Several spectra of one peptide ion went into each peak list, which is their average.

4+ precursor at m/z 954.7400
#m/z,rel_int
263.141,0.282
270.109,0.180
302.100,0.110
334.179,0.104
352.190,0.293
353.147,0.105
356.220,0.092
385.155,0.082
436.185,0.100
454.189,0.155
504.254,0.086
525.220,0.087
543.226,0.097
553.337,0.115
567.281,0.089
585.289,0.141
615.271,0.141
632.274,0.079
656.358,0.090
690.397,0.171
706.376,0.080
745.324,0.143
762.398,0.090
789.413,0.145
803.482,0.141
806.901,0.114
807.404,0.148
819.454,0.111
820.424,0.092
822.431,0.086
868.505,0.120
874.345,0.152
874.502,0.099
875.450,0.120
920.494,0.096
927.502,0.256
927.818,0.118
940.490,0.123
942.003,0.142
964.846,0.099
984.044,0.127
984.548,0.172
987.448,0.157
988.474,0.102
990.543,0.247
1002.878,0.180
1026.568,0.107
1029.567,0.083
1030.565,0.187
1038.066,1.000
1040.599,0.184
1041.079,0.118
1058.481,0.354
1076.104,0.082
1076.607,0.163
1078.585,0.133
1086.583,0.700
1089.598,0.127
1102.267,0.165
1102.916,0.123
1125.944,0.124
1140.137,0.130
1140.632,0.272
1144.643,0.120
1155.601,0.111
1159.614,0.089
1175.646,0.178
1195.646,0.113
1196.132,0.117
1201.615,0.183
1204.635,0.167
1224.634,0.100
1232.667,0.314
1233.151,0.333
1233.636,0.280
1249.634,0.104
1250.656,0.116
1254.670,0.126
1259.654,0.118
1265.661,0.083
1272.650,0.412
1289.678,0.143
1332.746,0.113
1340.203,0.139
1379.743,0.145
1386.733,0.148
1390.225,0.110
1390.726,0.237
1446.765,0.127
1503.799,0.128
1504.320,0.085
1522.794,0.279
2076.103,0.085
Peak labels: y7 789.413; y10 +PSL 1086.583; y11 +D 1201.615; y12 +A 1272.650; y14 +HI 1522.794; y20++ 1038.066; y27++ 1379.743; y35+++ 1195.646; b7 745.324; b9 +EL 987.448; b10 +A 1058.481; y21-H2O++ 1078.585; int PGD 270.109; int N(+0.98)DA 302.100; int PTGLAI 553.337; int PGDTTL 585.289
Best candidate: AC(+57.02)LN(+0.98)DAVELAPGDTTLVPTGLAIHIADPSLAAMMLPR
Posterior probability: 0.90
Other possibilities: none
PTMs: carbamidomethylation on C2 and deamidation on N4 | Molecular formula: C166H275N43O53S3 | Matched intensity: 29% | Source protein: Deoxyuridine 5'-triphosphate nucleotidohydrolase (dut, P06968) | Position in protein: 35-71 | Organism: Escherichia coli | Order not fixed by the main ion series: A1-C2, L3-V7, E8-L9, P11-V17, P18-I23, H24-I25, P28-L30, A31-R37

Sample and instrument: The sample was taken from Escherichia coli. Fragmentation method: HCD.